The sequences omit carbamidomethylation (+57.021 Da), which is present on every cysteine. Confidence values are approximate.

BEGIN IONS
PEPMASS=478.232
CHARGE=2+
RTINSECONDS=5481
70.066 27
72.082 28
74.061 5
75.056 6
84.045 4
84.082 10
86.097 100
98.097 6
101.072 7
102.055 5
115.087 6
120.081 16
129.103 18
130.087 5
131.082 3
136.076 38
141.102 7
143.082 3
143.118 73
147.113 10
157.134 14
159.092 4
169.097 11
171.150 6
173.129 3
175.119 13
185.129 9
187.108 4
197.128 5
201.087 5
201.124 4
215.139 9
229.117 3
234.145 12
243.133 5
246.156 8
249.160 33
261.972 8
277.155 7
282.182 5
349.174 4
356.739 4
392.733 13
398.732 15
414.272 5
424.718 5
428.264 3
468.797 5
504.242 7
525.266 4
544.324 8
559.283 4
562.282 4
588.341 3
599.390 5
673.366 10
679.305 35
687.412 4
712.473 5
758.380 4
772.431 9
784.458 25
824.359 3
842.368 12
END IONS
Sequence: IYSGWDSK
Estimated confidence: confident, 99%
Other contenders: -
Calculated mass: 954.4447 Da | Intensity explained: 39% | Bond coverage: 5 of 7 | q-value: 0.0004 | Observed mass: 954.449 Da | Order taken from the database: S3-W5
Annotated peaks: 86.097 immonium L/I, 136.076 immonium Y, 679.305 y6, 249.160 a2, 129.103 y1-H2O, 234.145 y2, 842.368 y7, 84.082 immonium K-NH3, 147.113 y1, 277.155 b2, 130.087 y1-NH3, 349.174 y3, 159.092 immonium W, 824.359 y7-H2O

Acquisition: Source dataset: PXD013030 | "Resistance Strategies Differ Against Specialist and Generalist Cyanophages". Experimental condition: organism: Synechococcus; treatment: cyanophage infection. Peptides were produced with trypsin as the protease. The mass spectrometer used was Q Exactive, with HCD as the fragmentation method.